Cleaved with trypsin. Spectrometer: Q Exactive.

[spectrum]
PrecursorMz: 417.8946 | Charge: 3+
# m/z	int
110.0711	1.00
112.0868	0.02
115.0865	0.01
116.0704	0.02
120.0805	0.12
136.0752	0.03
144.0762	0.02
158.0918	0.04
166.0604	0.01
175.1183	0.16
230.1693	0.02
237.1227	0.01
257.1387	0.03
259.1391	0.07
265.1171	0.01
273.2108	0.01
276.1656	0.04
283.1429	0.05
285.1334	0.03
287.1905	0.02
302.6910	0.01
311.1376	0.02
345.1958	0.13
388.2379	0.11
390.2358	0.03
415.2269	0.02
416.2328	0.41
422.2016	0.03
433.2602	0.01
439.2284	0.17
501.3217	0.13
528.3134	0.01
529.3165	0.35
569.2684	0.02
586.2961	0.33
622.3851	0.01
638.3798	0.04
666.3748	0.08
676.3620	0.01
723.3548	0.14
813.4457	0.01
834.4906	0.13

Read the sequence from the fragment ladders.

Neutral precursor mass: 1250.662 Da, from m/z 417.8946 at charge 3+.

The y series goes from the C-terminus, and its starting value is water plus a proton (19.018):
y1 175.1183: +156.1005 = R
y2 276.1656: +101.0473 = T
y3 439.2284: +163.0628 = Y
y4 586.2961: +147.0677 = F
y5 723.3548: +137.0587 = H
MH+ - last y ion: 528.31 = a gap that may be L/I + W, after taking off the terminal +229.16 (this step gives no order)

b series, reading in from the N-terminus, initial value a proton (1.007):
b1 345.1958: +344.1885 = D with the terminal +229.16
b2 416.2328: +71.0370 = A
b3 529.3165: +113.0837 = L/I
b4 666.3748: +137.0583 = H
b5 813.4457: +147.0709 = F
Mass difference, last b ion to MH+ minus H2O: 420.21 = a gap that this step does not resolve

The peptide assignment is (tmt)-DAIHFYTR, for which the calculated mass is 1250.661 Da. Telling L from I takes more than these masses.

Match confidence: 0.99
Labelled peaks:
imm H 110.0711
b2 416.2328
b3 529.3165
y4 586.2961
y3 439.2284
y1 175.1183
y5 723.3548
b1 345.1958
a3 501.3217
imm F 120.0805
a2 388.2379
b4 666.3748
y2-NH3 259.1391
internal-FY-CO 283.1429
y2 276.1656
a4 638.3798
y1-NH3 158.0918
imm Y 136.0752
internal-HF 285.1334
internal-HF-CO 257.1387
y3-NH3 422.2016
imm R-NH3 112.0868
internal-FY 311.1376
y4-NH3 569.2684
intact tag 230.1693
internal-YT-CO 237.1227
internal-YT 265.1171
b5 813.4457